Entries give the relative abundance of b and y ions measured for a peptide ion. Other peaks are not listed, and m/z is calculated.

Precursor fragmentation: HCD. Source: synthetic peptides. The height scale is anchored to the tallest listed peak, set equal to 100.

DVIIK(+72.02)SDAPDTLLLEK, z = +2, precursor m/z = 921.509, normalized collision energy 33
328.187:100 b3
215.103:78 b2
1201.631:70 y11
928.535:48 y8
1401.747:34 y12
999.572:30 y9
502.324:22 y4
1114.599:21 y10
441.271:17 b4
389.239:14 y3
716.455:14 y6
1514.831:13 y13
276.155:10 y2
147.113:10 y1
615.408:6 y5
641.387:6 b5
701.377:4 y12++
831.482:2 y7

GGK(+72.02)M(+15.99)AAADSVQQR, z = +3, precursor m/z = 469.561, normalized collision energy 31
431.236:100 y3
175.119:66 y1
617.337:53 y5
732.363:42 y6
315.166:32 b3
604.276:32 b6
533.239:31 b5
303.178:30 y2
803.401:26 y7
530.305:24 y4
462.202:23 b4
302.642:11 b6++
675.313:9 b7
265.656:6 y4++
877.372:6 b9
231.604:5 b4++
115.050:4 b2
790.340:2 b8
546.759:2 y10++
488.724:2 b10++
874.438:2 y8
1092.510:1 y10
976.440:1 b10
945.475:1 y9
646.817:1 y11++
152.092:1 y2++

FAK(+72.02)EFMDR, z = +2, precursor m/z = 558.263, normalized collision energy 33
697.297:100 y5
897.413:100 y6
568.255:67 y4
968.451:56 y7
175.119:33 y1
419.229:28 b3
449.210:22 y6++
421.186:18 y3
219.113:17 b2
290.146:8 y2
548.271:3 b4
484.729:3 y7++